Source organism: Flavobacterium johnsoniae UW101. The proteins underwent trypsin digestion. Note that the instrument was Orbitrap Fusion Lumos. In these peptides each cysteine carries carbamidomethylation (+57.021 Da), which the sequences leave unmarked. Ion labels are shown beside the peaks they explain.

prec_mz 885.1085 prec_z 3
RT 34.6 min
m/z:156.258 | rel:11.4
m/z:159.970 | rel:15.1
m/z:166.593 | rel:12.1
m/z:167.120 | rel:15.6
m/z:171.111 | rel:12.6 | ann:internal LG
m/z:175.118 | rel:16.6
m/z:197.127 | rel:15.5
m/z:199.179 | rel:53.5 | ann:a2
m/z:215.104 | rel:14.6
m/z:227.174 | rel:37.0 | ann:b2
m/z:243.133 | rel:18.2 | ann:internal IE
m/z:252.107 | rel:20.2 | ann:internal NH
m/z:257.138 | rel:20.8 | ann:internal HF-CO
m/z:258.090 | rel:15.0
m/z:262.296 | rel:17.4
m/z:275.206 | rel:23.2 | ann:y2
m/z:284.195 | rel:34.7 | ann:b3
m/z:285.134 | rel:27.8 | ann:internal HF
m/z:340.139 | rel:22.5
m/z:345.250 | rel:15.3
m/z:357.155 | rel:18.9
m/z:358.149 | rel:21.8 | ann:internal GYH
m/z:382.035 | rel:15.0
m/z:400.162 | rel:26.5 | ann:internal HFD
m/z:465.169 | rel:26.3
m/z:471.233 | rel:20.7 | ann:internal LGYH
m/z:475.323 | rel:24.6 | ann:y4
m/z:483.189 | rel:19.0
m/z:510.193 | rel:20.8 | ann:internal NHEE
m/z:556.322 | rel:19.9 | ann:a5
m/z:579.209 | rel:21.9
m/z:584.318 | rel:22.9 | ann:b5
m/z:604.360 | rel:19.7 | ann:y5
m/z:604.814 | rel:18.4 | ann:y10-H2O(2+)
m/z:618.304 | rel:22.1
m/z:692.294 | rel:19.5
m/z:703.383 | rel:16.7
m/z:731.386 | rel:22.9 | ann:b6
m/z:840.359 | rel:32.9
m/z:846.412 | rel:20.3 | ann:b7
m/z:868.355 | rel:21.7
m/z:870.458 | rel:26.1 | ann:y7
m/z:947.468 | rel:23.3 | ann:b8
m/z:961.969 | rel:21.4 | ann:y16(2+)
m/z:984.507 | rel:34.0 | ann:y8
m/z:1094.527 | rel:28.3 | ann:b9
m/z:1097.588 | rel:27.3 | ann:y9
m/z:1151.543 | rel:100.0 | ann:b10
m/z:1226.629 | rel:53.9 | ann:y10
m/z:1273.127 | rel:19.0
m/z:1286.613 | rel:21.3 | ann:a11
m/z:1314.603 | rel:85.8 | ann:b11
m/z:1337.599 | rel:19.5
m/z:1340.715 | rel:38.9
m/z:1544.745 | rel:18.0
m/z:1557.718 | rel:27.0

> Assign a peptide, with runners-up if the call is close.
ILGYHFDTFGYIEINHEESIKK
Confidence in the match: almost certain